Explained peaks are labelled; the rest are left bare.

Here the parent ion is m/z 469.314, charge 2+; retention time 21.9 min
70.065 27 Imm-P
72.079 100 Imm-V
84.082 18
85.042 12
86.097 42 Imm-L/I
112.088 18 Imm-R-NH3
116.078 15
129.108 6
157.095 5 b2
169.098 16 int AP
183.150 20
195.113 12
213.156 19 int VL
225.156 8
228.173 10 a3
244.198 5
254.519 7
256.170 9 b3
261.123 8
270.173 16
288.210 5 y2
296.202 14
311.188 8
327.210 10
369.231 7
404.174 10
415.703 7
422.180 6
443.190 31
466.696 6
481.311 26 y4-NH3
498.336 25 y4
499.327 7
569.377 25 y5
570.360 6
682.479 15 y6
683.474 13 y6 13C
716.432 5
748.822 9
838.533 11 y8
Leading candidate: VGVLAPLLR (confidence 0.99)
Mods: none
Backbone bonds with an ion: 6 of 8
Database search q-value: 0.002
Organism: Apis mellifera

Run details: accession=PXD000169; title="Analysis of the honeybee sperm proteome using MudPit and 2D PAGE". The sample originates from Apis mellifera. Recorded for this sample: material: sperm; time: adult male, 2-3 weeks after emergence; method: MudPIT, strong cation exchange then C18, Agilent QTOF. Proteolysis was carried out with trypsin.